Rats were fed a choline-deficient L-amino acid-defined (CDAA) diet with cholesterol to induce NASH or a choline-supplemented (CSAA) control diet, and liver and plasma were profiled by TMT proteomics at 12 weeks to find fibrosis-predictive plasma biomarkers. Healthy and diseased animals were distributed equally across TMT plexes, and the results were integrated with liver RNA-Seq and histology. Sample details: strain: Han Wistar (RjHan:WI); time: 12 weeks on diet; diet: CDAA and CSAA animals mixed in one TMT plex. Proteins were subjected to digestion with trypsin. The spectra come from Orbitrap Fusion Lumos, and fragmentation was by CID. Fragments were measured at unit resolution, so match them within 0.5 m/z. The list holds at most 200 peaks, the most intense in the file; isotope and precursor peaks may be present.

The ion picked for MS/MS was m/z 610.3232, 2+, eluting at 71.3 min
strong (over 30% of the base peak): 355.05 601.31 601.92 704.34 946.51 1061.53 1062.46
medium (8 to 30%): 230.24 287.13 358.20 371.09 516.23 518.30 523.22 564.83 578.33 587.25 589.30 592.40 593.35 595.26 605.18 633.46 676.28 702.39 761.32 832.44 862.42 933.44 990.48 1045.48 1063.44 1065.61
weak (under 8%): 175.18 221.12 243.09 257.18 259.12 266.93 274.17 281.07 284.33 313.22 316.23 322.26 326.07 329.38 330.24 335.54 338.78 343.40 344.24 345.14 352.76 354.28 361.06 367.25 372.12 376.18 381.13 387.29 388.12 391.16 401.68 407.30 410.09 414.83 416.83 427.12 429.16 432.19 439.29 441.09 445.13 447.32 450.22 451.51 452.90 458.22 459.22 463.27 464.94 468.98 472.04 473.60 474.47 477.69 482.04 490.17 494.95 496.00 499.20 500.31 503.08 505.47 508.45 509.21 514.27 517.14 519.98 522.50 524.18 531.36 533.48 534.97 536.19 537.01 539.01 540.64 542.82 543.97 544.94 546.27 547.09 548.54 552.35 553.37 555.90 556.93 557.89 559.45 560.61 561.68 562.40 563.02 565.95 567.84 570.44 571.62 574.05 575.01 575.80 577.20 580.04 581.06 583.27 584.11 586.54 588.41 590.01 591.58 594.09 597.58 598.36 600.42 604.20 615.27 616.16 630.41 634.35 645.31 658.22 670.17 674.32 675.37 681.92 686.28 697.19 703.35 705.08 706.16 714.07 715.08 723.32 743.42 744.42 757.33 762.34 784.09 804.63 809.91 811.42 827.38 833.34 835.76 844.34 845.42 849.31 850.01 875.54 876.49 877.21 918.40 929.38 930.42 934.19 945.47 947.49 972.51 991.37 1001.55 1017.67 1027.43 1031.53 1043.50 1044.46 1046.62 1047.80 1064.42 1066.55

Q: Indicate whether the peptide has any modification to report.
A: Yes, a TMT 6/10/11-plex tag on the N-terminus and carbamidomethylation on C3.

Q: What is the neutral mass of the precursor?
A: In daltons, 1218.632, from (m/z − 1.00728) × 2.

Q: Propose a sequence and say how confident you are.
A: [+229.1629]-GAC[+57.0215]SVGANVR [99%]

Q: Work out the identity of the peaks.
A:
601.31	parent-H2O++
946.51	b8+
704.34	b5+
1045.48	b9+
862.42	y8+
832.44	b7+
516.23	y5+
761.32	b6+
587.25	b4-H2O+
518.30	b3+
358.20	b2+
933.44	y9+
287.13	b1+
371.09	y3-NH3+
702.39	y7+
605.18	b4+
330.24	a2+
499.20	y5-NH3+
175.18	y1+
388.12	y3+
257.18	y2-NH3+
844.34	y8-H2O+
762.34	b6+ isotope
1046.62	b9+ isotope
274.17	y2+
490.17	a3+
517.14	y5+ isotope
703.35	y7+ isotope
947.49	b8+ isotope
500.31	y5-NH3+ isotope
833.34	b7+ isotope
372.12	y3-NH3+ isotope
588.41	b4-H2O+ isotope

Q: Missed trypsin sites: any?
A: No.

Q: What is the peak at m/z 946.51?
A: The ion at m/z 946.51 is b8+, corresponding to the first 8 residues (GACSVGAN), charge 1+.